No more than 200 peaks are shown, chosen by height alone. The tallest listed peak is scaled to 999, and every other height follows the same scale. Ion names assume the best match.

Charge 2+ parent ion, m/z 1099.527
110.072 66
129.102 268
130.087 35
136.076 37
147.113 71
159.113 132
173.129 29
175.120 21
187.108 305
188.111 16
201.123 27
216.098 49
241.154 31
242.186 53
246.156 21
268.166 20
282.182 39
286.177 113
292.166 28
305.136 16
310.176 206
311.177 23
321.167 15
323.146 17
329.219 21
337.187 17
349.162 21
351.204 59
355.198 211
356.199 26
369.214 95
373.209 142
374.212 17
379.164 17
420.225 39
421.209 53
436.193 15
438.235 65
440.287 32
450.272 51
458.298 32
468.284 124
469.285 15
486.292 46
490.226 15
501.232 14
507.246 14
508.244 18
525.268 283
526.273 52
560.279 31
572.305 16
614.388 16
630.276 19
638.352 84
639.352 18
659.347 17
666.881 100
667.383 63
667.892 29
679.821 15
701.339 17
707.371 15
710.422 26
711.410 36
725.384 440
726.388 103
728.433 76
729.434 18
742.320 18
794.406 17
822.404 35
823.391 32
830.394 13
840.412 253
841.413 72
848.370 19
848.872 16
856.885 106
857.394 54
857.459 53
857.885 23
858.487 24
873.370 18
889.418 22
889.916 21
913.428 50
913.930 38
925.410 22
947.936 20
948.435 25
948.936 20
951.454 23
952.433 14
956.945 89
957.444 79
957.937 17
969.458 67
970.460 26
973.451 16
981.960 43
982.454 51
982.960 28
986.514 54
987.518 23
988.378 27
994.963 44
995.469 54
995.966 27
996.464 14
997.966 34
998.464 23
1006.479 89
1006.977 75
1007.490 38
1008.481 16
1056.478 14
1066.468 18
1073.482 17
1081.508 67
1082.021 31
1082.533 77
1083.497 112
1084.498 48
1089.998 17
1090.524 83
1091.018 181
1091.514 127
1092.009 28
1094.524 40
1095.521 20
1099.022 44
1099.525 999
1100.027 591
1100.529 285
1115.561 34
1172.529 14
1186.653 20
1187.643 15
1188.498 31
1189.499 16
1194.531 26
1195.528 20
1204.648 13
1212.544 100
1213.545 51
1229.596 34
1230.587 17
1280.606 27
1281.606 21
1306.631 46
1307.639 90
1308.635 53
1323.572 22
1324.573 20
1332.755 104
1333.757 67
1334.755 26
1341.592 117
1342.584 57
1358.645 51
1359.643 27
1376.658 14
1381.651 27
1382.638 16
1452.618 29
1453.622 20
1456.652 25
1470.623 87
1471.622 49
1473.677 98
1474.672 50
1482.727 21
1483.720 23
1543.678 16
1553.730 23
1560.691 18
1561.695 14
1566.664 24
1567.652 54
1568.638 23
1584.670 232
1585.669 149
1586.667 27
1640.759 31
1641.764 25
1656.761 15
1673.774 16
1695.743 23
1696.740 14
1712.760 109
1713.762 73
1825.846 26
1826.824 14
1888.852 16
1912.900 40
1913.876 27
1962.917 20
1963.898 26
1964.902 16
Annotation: 147.113 -> y1 +K, 310.176 -> y2 +Y, 438.235 -> y3 +Q, 525.268 -> y4 +S, 638.352 -> y5 +I, 725.384 -> y6 +S, 840.412 -> y7 +N[Deamidated], 969.458 -> y8 +E, 1083.497 -> y9 +N, 1212.544 -> y10 +E, 1341.592 -> y11 +E, 1470.623 -> y12 +E, 1584.670 -> y13 +N, 1712.760 -> y14 +K, 856.885 -> y14++, 1825.846 -> y15 +L, 913.428 -> y15++, 956.945 -> y16++ +S, 1006.479 -> y17++ +V, 187.108 -> b2 +SV, 286.177 -> b3 +V, 373.209 -> b4 +S, 486.292 -> b5 +L, 614.388 -> b6 +K, 728.433 -> b7 +N, 986.514 -> b9 +EE, 1115.561 -> b10 +E, 1229.596 -> b11 +N, 1358.645 -> b12 +E, 679.821 -> b12++, 1473.677 -> b13 +N[Deamidated], 1560.691 -> b14 +S, 1673.774 -> b15 +I, 129.102 -> y1-H2O, 130.087 -> y1-NH3, 292.166 -> y2-H2O, 420.225 -> y3-H2O, 421.209 -> y3-NH3, 508.244 -> y4-NH3, 707.371 -> y6-H2O, 822.404 -> y7-H2O, 823.391 -> y7-NH3, 952.433 -> y8-NH3, 1066.468 -> y9-NH3, 1194.531 -> y10-H2O, 1323.572 -> y11-H2O, 1452.618 -> y12-H2O, 1566.664 -> y13-H2O, 1567.652 -> y13-NH3, 1695.743 -> y14-NH3, 848.370 -> y14-NH3++, 947.936 -> y16-H2O++, 948.435 -> y16-NH3++, 997.966 -> y17-NH3++, 268.166 -> b3-H2O, 355.198 -> b4-H2O, 468.284 -> b5-H2O, 710.422 -> b7-H2O, 711.410 -> b7-NH3, 1456.652 -> b13-NH3, 1543.678 -> b14-NH3, 1656.761 -> b15-NH3, 159.113 -> a2, 458.298 -> a5, 1090.524 -> p-H2O++, 1091.018 -> p-NH3++, 1099.525 -> p++, 173.129 -> SL-CO internal, 201.123 -> SL internal, 216.098 -> SQ internal, 242.186 -> LK internal, 329.219 -> SLK internal, 379.164 -> SQY internal, 501.232 -> KNEE internal, 136.076 -> imm(Y), 188.111 -> b2 13C, 311.177 -> y2 13C, 356.199 -> b4-H2O 13C, 374.212 -> b4 13C, 469.285 -> b5-H2O 13C, 526.273 -> y4 13C, 639.352 -> y5 13C, 726.388 -> y6 13C, 729.434 -> b7 13C, 841.413 -> y7 13C, 848.872 -> y14-NH3++ 13C, 857.394 -> y14++ 13C, 913.930 -> y15++ 13C, 948.936 -> y16-NH3++ 13C, 957.444 -> y16++ 13C, 957.937 -> y16++ 13C2, 970.460 -> y8 13C, 987.518 -> b9 13C, 998.464 -> y17-NH3++ 13C, 1006.977 -> y17++ 13C, 1084.498 -> y9 13C, 1091.514 -> p-NH3++ 13C, 1092.009 -> p-NH3++ 13C2, 1100.027 -> p++ 13C, 1100.529 -> p++ 13C2, 1195.528 -> y10-H2O 13C, 1213.545 -> y10 13C, 1324.573 -> y11-H2O 13C, 1342.584 -> y11 13C, 1359.643 -> b12 13C, 1453.622 -> y12-H2O 13C, 1471.622 -> y12 13C, 1474.672 -> b13 13C, 1561.695 -> b14 13C, 1585.669 -> y13 13C, 1586.667 -> y13 13C2, 1696.740 -> y14-NH3 13C, 1713.762 -> y14 13C
Call: SVVSLKNEEENEN[Deamidated]SISQYK [0.99]
Modified residues: deamidation on N13
Monoisotopic mass: 2197.0386 Da
Bond coverage: 17 of 18
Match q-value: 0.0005
Source protein: Small ribosomal subunit protein mS35 (MRPS35, P82673)
Location: 295-313
Precursor neutral mass: 2197.039 Da

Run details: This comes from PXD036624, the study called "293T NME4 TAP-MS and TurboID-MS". Sampled organism(s): Homo sapiens. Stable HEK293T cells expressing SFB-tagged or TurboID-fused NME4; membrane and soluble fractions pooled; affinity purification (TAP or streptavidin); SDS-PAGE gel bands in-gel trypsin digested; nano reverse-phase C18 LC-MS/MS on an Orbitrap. Conditions of this sample: strain: HEK293T; material: cells; treatment: bait: NME4. Proteins were subjected to digestion with trypsin. Setup: Q Exactive HF, HCD.